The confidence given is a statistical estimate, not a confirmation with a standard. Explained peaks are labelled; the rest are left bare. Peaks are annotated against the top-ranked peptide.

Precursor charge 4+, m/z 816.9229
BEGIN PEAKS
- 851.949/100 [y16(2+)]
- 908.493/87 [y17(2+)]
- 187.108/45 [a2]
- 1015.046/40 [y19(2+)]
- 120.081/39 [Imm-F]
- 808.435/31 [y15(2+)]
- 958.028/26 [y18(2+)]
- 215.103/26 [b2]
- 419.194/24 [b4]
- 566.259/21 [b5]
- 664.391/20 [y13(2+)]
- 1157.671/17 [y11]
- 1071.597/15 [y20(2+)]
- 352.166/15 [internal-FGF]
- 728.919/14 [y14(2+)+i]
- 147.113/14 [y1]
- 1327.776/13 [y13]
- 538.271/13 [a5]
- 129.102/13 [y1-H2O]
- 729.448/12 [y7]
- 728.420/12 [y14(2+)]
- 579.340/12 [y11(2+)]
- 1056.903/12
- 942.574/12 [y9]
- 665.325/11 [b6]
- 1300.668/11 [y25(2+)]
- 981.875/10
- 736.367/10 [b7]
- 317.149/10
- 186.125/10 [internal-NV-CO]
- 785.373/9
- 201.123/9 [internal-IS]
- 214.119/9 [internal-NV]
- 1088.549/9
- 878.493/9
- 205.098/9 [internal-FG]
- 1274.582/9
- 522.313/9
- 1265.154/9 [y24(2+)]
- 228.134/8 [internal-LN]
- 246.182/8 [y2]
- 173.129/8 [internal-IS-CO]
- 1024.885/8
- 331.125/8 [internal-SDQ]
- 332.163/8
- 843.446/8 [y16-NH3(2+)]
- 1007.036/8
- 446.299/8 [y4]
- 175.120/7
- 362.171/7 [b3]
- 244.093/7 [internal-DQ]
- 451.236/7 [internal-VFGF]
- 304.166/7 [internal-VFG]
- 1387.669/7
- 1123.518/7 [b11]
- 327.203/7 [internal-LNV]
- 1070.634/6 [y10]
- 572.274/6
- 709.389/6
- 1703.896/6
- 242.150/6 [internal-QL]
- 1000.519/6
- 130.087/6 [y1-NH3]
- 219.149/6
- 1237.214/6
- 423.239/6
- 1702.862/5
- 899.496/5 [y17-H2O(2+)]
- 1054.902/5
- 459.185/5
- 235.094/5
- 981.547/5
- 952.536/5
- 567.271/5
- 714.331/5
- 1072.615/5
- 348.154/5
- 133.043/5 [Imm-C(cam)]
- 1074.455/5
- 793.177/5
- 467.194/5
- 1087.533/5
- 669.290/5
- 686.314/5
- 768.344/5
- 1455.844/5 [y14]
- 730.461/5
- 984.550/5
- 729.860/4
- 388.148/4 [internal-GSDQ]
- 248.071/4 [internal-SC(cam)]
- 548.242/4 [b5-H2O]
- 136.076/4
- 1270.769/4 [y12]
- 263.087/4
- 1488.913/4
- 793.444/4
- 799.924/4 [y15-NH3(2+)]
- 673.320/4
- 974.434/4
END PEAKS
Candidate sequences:
  DVFGFVAGSDQLNVISC(cam)QGLSQGRP(ox)GISLVK (0.70)
Observed mass: 3263.662 Da

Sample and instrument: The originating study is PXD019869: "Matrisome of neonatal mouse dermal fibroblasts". Organism(s): Mus musculus. Digestion protease: trypsin. Acquisition was done on LTQ Orbitrap Velos.